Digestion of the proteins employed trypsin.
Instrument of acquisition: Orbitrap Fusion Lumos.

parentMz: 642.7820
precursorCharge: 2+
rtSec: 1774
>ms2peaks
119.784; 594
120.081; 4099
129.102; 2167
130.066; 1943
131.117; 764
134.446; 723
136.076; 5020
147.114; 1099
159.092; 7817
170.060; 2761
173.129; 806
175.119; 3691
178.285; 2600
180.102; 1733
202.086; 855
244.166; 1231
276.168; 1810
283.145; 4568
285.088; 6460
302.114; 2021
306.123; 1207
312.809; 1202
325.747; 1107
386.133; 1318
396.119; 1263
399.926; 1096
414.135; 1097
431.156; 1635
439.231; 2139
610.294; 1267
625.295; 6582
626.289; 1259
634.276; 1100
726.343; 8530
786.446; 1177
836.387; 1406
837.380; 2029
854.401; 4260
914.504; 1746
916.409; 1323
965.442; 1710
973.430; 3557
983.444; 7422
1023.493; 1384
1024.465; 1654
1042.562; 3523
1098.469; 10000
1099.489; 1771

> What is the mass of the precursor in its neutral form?
1283.549 Da, calculated as (m/z − 1.00728) × 2.

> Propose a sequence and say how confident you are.
WDEQTGEYTR
Confidence: confident
Alternatives: -

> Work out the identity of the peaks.
* 175.119 = y1+ +R
* 276.168 = y2+ +T
* 439.231 = y3+ +Y
* 625.295 = y5+ +GE
* 726.343 = y6+ +T
* 854.401 = y7+ +Q
* 983.444 = y8+ +E
* 1098.469 = y9+ +D
* 302.114 = b2+ +WD
* 431.156 = b3+ +E
* 836.387 = y7-H2O+
* 837.380 = y7-NH3+
* 965.442 = y8-H2O+
* 136.076 = immonium Y
* 159.092 = immonium W

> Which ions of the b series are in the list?
b2 and b3.

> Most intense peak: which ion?
m/z 1098.469 is labelled y9+, which refers to the last 9 residues (DEQTGEYTR), charge 1+.

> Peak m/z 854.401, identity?
The peak at m/z 854.401 is assigned to y7+, which represents the last 7 residues (QTGEYTR), charge 1+.

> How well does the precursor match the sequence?
Referenced to the computed m/z of 642.7782, the error is +5.9 ppm.